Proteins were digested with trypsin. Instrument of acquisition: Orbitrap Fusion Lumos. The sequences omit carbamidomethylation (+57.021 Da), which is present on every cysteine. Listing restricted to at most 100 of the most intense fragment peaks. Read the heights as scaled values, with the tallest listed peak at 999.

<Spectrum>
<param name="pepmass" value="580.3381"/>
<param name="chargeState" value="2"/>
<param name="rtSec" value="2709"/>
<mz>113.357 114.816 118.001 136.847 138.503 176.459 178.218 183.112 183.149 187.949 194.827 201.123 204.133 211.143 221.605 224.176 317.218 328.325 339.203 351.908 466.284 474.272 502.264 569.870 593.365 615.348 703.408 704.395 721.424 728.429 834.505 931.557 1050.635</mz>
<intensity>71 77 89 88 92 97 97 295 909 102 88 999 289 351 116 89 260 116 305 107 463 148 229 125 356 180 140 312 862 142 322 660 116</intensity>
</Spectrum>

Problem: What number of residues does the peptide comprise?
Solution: 10 residues.

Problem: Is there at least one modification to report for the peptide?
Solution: Nope.

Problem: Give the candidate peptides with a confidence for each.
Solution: EVPIQYLLGK
Match probability: 0.99
Not ruled out: -

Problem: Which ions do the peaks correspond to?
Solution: 183.15 -> int(PI-CO) | 201.12 -> a_2 | 204.13 -> y_2 | 211.14 -> int(PI) | 317.22 -> y_3 | 339.20 -> int(PIQ) | 466.28 -> y_8++ | 502.26 -> int(PIQY) | 593.37 -> y_5 | 615.35 -> int(PIQYL) | 704.40 -> y_6-NH3 | 721.42 -> y_6 | 728.43 -> int(PIQYLL) | 834.51 -> y_7 | 931.56 -> y_8